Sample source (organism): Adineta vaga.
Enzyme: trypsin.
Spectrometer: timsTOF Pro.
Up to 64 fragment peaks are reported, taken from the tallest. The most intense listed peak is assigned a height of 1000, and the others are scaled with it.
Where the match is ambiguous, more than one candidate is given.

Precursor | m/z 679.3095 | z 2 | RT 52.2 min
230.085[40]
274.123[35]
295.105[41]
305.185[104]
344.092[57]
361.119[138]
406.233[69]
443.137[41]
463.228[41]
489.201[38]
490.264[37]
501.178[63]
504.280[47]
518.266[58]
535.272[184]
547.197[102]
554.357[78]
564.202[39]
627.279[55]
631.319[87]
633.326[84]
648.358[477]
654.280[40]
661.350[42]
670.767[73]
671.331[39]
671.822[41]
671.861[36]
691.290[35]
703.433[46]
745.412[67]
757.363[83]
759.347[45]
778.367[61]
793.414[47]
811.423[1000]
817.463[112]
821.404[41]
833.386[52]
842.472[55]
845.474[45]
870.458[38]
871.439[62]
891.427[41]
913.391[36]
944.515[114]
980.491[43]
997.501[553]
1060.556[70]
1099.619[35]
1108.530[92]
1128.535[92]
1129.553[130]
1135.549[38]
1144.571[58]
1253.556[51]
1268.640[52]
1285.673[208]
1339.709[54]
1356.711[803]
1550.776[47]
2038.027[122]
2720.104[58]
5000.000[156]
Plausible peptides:
#1 NDMWYLETSAK	confident
PTMs: none
Formula: C60H88N14O20S
Calculated monoisotopic mass: 1356.6020 Da
Error: +1.8 ppm
Explained intensity: 41%
Neutral mass: 1356.604 Da
Explained peaks: {"y3+": 305.185, "y4+": 406.233, "y5+": 535.272, "y6+": 648.358, "y7+": 811.423, "y8+": 997.501, "y9+": 1128.535, "b3+": 361.119, "b4+": 547.197, "y7-H2O+": 793.414, "b3-NH3+": 344.092}